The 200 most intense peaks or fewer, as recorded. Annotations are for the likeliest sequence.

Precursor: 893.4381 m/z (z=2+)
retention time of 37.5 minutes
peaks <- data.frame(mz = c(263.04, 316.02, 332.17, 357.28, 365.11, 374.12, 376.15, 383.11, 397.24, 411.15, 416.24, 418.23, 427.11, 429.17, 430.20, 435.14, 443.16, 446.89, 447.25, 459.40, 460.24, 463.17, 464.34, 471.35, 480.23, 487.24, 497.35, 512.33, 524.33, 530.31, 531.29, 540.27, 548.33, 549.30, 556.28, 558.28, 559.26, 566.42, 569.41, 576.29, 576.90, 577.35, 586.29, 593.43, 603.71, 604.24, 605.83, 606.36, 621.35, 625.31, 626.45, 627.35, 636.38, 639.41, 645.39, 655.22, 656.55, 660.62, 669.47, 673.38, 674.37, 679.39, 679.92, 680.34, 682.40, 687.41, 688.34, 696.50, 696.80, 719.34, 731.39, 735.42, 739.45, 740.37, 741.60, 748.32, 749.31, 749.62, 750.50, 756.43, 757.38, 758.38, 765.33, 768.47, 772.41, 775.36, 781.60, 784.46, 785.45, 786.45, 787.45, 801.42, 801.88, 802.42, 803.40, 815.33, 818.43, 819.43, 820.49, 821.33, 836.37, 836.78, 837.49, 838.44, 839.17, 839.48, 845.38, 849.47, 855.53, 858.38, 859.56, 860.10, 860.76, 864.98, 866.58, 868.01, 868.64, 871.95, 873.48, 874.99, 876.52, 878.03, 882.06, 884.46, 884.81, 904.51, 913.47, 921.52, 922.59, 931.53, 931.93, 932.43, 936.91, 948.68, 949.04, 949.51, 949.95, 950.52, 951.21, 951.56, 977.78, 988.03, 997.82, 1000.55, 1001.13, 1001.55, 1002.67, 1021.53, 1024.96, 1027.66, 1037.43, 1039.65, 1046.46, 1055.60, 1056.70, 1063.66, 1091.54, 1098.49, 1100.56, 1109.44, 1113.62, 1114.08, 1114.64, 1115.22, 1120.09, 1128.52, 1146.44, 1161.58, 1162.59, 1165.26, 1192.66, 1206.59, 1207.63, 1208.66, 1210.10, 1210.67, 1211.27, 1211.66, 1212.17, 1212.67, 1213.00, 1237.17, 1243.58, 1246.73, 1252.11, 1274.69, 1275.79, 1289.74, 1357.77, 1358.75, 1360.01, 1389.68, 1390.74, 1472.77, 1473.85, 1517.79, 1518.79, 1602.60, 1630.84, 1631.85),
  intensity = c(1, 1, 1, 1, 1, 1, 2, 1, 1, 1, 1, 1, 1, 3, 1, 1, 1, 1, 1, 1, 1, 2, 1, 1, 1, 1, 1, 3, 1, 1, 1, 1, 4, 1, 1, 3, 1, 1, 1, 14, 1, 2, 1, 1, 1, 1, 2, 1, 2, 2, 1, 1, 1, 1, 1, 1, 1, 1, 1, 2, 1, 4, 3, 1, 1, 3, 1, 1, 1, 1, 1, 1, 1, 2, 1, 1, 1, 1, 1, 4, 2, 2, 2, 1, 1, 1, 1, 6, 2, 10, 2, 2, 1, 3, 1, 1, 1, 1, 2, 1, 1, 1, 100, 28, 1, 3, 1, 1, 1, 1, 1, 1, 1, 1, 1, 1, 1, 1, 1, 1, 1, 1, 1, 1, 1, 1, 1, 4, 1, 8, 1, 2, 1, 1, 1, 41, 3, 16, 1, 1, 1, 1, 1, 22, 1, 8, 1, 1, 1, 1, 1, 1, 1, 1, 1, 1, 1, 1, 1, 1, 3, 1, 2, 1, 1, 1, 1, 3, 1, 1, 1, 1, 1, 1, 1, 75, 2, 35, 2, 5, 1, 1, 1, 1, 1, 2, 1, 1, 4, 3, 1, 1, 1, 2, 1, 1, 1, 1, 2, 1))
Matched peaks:
- 512.33: y4
- 625.31: y5 +L
- 837.49: y7 +PD
- 1000.55: y8 +Y
- 1113.62: y9 +L
- 1210.67: y10 +P
- 1357.77: y11 +F
- 679.39: y11^2+
- 1472.77: y12 +D
- 801.42: y13^2+ +E
- 429.17: b4
- 576.29: b5 +F
- 786.45: b7 +PL
- 949.51: b8 +Y
- 1161.58: b10 +PD
- 1274.69: b11 +L
- 1630.84: b14 +DQI
- 820.49: y7-17
- 558.28: b5-18
- 931.53: b8-18
- 548.33: a5
- 758.38: a7
- 921.52: a8
- 430.20: b4 isotope
- 559.26: b5-18 isotope
- 626.45: y5 isotope
- 787.45: b7 isotope
- 821.33: y7-17 isotope
- 838.44: y7 isotope
- 1162.59: b10 isotope
- 1275.79: b11 isotope
- 1358.75: y11 isotope
- 1473.85: y12 isotope
- 1631.85: b14 isotope
Potential peptides:
1) LAEDFPLYPDLDQIH [99%]
Molecular formula: C83H120N18O26
Monoisotopic mass: 1784.8621 Da
Error: -0.3 ppm
Matched intensity: 63%
Protein match: Serine hydroxymethyltransferase (glyA, B7GTL3)
Position in protein: 421-435
Residues the ladder does not order: L1-A2, P9-D10, D12-I14

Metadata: Organisms in this study: Bifidobacterium longum subsp. infantis and Bifidobacterium longum subsp. infantis ATCC 15697 = JCM 1222 = DSM 20088. Recorded for this sample: strain: ATCC 15697 (UMA 272); material: cells; medium: modified MRS with L-cysteine 0.03% only; time: mid-exponential phase. For digestion, trypsin was used. The mass spectrometer was Orbitrap Fusion. Low-resolution MS/MS; allow 0.5 m/z on fragment masses.